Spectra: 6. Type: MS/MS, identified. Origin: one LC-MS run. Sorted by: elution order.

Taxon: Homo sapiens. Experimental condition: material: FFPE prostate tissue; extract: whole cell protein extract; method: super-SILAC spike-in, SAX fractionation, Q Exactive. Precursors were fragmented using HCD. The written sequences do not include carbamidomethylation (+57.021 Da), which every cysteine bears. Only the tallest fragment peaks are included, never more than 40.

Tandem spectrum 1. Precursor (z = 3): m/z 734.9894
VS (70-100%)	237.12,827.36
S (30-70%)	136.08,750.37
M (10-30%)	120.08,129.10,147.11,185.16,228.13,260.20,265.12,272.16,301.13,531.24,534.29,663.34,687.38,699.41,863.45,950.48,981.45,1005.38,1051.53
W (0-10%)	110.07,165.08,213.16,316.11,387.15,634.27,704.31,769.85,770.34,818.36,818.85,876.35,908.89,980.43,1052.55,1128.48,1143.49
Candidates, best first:
* (+42.01)-SRTYDATTHFETTCDDIK, 0.90
Intensity explained: 31%; Bonds covered: 6 of 17; From protein: Rab GDP dissociation inhibitor beta (GDI2, P50395); Residues: 401-418; Precursor neutral mass: 2201.946 Da
Ion assignments: 110.07: imm(H), 120.08: imm(F), 129.10: y1-H2O, 136.08: imm(Y), 147.11: y1, 260.20: y2, 769.85: y13++, 770.34: y13++ isotope, 827.36: y14++, 908.89: y15++, 1128.48: y9

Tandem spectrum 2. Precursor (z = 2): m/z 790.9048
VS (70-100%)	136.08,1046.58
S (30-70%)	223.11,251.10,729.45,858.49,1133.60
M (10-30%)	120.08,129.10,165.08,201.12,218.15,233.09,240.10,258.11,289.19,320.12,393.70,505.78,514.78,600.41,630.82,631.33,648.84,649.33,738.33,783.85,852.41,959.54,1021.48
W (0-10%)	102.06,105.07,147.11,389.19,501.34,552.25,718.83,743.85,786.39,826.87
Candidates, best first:
* (+42.01)-NKYSSTEEVLVAAK, 0.85
Intensity explained: 68%; Bonds covered: 11 of 13; From protein: Integrin alpha-1 (ITGA1, P56199); Residues: 225-238; Precursor neutral mass: 1579.795 Da
Ion assignments: 102.06: imm(E), 129.10: y1-H2O, 136.08: imm(Y), 147.11: y1, 201.12: y2-NH3, 218.15: y2, 223.11: int YS-CO, 233.09: int YS-H2O, 251.10: int YS, 289.19: y3, 501.34: y5, 514.78: y10-H2O++, 600.41: y6, 648.84: y12++, 729.45: y7, 858.49: y8, 959.54: y9, 1046.58: y10, 1133.60: y11

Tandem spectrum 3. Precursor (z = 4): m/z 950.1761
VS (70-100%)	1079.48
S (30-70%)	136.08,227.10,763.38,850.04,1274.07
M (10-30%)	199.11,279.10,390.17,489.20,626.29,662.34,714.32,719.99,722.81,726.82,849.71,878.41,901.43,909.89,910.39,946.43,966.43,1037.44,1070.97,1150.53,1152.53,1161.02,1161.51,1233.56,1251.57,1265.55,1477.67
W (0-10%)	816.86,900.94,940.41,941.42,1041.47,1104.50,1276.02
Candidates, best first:
* (-17.03)-QVYDPKYCLTPEYPELGEPAHNHHAHNYYNSA, 0.90
Intensity explained: 82%; Bonds covered: 9 of 31; From protein: Calponin-1 (CNN1, P51911); Residues: 266-297; Precursor neutral mass: 3796.675 Da
Ion assignments: 136.08: imm(Y), 199.11: int TP, 227.10: int PE, 279.10: int YD, 390.17: int PEY, 489.20: b4, 626.29: b10++, 662.34: int PKYCL, 719.99: y19+++, 763.38: int PKYCLT, 816.86: y14++, 849.71: y22+++, 850.04: y22+++ isotope, 909.89: y16++, 910.39: y16++ isotope, 966.43: y17++, 1037.44: b8, 1070.97: y19-NH3++, 1079.48: y19++, 1150.53: b9, 1161.02: y20++, 1161.51: y20++ isotope, 1233.56: b10-H2O, 1251.57: b10, 1265.55: y22-NH3++, 1274.07: y22++, 1477.67: b12

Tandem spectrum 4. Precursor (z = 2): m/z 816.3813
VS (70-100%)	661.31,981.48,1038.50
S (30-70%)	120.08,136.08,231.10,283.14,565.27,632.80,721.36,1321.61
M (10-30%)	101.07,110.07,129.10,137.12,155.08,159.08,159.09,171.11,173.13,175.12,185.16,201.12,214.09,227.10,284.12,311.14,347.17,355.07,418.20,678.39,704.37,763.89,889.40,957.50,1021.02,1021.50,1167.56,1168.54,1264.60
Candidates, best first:
* FYGPEGPYGVFAGRD, 0.99
Intensity explained: 66%; Bonds covered: 9 of 14; From protein: Membrane-associated progesterone receptor component 1 (PGRMC1, O00264); Residues: 106-120; Precursor neutral mass: 1630.748 Da
Ion assignments: 120.08: imm(F), 136.08: imm(Y), 155.08: int GP, 227.10: int PE, 283.14: a2, 311.14: b2, 347.17: y3, 418.20: y4, 565.27: y5, 632.80: y12++, 661.31: y13++, 721.36: y7, 981.48: y9, 1038.50: y10, 1167.56: y11, 1264.60: y12, 1321.61: y13

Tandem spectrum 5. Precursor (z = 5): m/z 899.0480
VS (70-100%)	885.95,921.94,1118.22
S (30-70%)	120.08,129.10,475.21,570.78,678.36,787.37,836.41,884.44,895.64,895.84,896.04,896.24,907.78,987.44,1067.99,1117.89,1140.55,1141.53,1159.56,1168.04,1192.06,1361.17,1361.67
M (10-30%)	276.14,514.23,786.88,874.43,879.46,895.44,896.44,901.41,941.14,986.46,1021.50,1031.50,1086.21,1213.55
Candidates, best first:
* GRTCPKPDDLPFSTVVPLKTFYEPGEEITYSCKPGYVSR, 0.90
Intensity explained: 71%; Bonds covered: 12 of 38; From protein: Beta-2-glycoprotein 1 (APOH, P02749); Residues: 20-58; Precursor neutral mass: 4490.204 Da
Ion assignments: 120.08: imm(F), 475.21: b4, 514.23: b9++, 570.78: b10++, 678.36: y6, 786.88: b14++, 836.41: b15++, 885.95: b16++, 895.44: parent-H2O^5, 895.64: parent-NH3^5, 895.84: parent-NH3^5 isotope, 896.04: parent-NH3^5 2nd isotope, 896.24: parent-NH3^5 3rd isotope, 907.78: y23+++, 921.94: y16++, 986.46: y17++, 1067.99: y18++, 1117.89: y29+++, 1118.22: y29+++ isotope, 1140.55: b10, 1141.53: y19++, 1192.06: y20++, 1361.17: y23++, 1361.67: y23++ isotope

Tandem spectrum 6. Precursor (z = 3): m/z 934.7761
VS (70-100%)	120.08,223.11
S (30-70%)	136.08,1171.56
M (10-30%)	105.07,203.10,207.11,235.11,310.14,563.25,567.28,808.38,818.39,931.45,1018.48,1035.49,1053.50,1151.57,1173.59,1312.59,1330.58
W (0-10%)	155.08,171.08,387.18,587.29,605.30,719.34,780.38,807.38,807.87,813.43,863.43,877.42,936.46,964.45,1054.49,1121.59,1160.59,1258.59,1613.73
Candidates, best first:
* TTSGYAGGLSSAYGGLTSPGLSYSLGSSFG, 0.90
Intensity explained: 70%; Bonds covered: 9 of 29; From protein: Keratin, type II cytoskeletal 8 (KRT8, P05787); Residues: 415-444; Precursor neutral mass: 2801.306 Da
Ion assignments: 120.08: imm(F), 136.08: imm(Y), 155.08: int PG, 203.10: b2, 207.11: int YA-CO, 223.11: y2, 235.11: int YA, 310.14: y3, 563.25: b6-H2O, 567.28: y6, 605.30: int PGLSYS, 808.38: b9, 877.42: b10-H2O, 1053.50: b12, 1171.56: y12, 1258.59: y13, 1312.59: b15-H2O, 1330.58: b15, 1613.73: b18-H2O